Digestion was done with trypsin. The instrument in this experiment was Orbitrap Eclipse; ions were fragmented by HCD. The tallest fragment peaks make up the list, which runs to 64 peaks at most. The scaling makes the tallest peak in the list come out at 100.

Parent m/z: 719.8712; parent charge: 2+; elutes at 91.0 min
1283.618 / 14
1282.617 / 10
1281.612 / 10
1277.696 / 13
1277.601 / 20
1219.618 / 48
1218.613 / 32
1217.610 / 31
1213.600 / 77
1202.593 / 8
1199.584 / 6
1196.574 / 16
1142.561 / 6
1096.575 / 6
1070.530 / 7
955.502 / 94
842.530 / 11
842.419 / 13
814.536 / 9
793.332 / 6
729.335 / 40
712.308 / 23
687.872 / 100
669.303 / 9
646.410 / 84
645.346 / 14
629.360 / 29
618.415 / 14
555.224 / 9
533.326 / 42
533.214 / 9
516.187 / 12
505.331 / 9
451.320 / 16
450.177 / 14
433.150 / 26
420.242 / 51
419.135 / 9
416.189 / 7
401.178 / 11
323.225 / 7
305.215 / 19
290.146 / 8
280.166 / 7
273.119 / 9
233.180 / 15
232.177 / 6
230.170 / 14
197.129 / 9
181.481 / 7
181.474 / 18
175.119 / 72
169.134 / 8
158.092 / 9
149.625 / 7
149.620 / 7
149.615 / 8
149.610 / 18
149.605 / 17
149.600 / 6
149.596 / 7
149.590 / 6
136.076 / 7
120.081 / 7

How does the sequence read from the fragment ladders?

A precursor at m/z 719.8712 with charge 2+ means a neutral mass of 1437.728 Da.

With water plus a proton (19.018) as the starting point, the y ladder from the C-terminus reads:
y1 175.119: +156.101 = R
y2 290.146: +115.027 = D
y3 450.177: +160.031 = C(+57.02)
y 793.332: +343.155 = a gap (residues unknown)
Beyond the last y ion, up to the whole peptide (MH+): 645.40 = a gap (residues unknown)

The b ladder begins at 1.007 (a proton) and is read from the N-terminus:
b1 420.242: +419.235 = D with the terminal +304.21
b2 533.326: +113.084 = L/I
b3 646.410: +113.084 = L/I
b5 842.530: +196.120 = a gap that fits P + V (order open)

Joining the ladders at b 842.530 and y 450.177: 147.04 = M(+15.99)

That gives [TMTpro]-DLL<196.120>M[Oxidation]C[Carbamidomethyl]DR; these steps do not settle the rest. Read L as L or I.

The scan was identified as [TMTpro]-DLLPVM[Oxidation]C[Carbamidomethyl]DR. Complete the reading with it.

PV weighs 196.121, for the gap of 196.120.
The whole peptide comes to 1437.728 Da, against 1437.728 measured.

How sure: 0.99
Annotation:
- 158.092: y1-NH3
- 175.119: y1
- 273.119: y2-NH3
- 290.146: y2
- 305.215: whole tag
- 420.242: b1
- 433.150: y3-NH3
- 450.177: y3
- 505.331: a2
- 533.214: y4-CH4SO
- 533.326: b2
- 618.415: a3
- 646.410: b3
- 687.872: p-CH4SO(2+)
- 729.335: y6-CH4SO
- 793.332: y6
- 814.536: a5
- 842.419: y7-CH4SO
- 842.530: b5
- 955.502: y8-CH4SO